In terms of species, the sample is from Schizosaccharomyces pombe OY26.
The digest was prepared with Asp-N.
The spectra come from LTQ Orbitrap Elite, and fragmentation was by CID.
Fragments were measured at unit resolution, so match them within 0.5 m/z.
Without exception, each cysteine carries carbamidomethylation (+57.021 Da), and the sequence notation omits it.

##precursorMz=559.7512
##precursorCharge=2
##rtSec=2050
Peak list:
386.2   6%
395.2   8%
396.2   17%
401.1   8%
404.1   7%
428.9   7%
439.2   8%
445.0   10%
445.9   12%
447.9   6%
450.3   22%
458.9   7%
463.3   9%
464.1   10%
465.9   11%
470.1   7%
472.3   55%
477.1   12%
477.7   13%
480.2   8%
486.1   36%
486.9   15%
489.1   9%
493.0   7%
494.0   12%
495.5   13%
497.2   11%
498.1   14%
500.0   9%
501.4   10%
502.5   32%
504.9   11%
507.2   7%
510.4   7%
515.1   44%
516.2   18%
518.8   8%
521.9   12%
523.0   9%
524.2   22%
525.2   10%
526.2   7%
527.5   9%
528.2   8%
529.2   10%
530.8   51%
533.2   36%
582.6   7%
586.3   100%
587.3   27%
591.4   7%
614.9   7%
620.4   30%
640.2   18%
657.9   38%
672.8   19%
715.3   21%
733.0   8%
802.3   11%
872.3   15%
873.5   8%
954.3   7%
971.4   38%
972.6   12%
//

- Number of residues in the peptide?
  10 residues.

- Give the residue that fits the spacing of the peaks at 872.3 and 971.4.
  That is a gap of 99.1, so it matches valine (V) (residue mass 99.1).

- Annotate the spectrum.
  586.3 (y5); 515.1 (b5-H2O); 971.4 (b9); 486.1 (b9(2+)); 533.2 (b5); 502.5 (y9(2+)); 587.3 (y5+i); 715.3 (y6); 516.2 (b5-H2O+i); 872.3 (b8); 802.3 (y7); 489.1 (y4); 458.9 (y8(2+)); 404.1 (b4); 954.3 (b9-NH3); 386.2 (b4-H2O)

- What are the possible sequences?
  DSNSEPKNVE
Posterior probability: 99%

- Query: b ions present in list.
  b4, b5, b8 and b9.

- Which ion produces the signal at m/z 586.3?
  Identity of m/z 586.3: y5 - the last 5 residues (PKNVE), charge 1+.